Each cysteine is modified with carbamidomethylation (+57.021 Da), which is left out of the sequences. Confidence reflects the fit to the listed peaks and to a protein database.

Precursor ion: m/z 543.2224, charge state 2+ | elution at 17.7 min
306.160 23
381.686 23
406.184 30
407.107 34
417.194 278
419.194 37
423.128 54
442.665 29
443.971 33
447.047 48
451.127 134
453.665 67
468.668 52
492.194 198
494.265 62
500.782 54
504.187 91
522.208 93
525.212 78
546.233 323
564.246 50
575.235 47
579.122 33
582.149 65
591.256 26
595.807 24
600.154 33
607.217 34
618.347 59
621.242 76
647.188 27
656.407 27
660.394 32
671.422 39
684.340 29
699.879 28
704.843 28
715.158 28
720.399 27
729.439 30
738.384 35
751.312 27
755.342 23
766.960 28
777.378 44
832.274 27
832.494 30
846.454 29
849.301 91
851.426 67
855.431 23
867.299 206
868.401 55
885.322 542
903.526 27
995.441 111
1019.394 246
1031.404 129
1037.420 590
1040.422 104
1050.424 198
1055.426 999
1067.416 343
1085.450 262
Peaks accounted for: b4 (492.194); b5 (591.256); y6 (885.322)
First choice: SICMVCCR
Match probability: 25%
Next best: something unlisted 75%
Neutral mass: 1084.430 Da

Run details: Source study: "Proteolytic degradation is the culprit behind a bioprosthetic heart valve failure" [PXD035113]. Sample: Homo sapiens. Peptides were produced with trypsin as the protease. Which instrument? maXis.